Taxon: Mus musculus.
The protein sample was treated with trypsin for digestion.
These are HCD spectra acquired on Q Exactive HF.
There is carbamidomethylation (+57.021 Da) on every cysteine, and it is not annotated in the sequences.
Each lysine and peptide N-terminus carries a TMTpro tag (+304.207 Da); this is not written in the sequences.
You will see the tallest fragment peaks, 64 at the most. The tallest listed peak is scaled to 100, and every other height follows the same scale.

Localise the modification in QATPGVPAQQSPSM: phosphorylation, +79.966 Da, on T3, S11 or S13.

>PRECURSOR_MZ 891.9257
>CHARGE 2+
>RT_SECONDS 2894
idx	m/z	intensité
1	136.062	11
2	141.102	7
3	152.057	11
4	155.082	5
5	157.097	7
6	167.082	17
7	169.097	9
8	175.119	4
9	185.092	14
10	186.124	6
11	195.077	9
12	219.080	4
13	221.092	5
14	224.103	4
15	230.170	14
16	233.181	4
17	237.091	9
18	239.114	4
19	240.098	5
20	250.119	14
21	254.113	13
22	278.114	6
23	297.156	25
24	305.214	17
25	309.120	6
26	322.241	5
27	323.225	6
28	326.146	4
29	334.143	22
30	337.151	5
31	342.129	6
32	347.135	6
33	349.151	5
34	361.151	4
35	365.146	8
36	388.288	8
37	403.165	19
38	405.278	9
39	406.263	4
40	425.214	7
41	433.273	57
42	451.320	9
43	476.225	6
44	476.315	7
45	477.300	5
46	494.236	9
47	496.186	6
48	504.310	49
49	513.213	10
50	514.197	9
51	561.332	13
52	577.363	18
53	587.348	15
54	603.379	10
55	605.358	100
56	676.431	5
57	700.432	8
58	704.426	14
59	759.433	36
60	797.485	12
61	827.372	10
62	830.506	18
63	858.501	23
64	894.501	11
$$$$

Modification site S11, peptide QATPGVPAQQS(+79.97)PSM. It is S11, and not S13, that fits y2 at 237.091 and y3 at 334.143. The modification must be on S11, not on T3, to fit b3 at 605.358, b5 at 759.433 and b6 at 858.501.

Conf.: 0.99
Annotation: 141.102: internal-PA-CO, 155.082: internal-PG, 157.097: internal-GV, 167.082: internal-PS-H2O, 169.097: internal-PA, 185.092: internal-PS, 219.080: y2-H2O, 237.091: y2, 297.156: internal-PAQ, 305.214: cleaved tag, 334.143: y3, 403.165: y4-H3PO4, 405.278: a1, 425.214: internal-PAQQ, 433.273: b1, 476.315: a2, 504.310: b2, 577.363: a3, 587.348: b3-H2O, 605.358: b3, 759.433: b5, 827.372: y8-H3PO4, 830.506: a6, 858.501: b6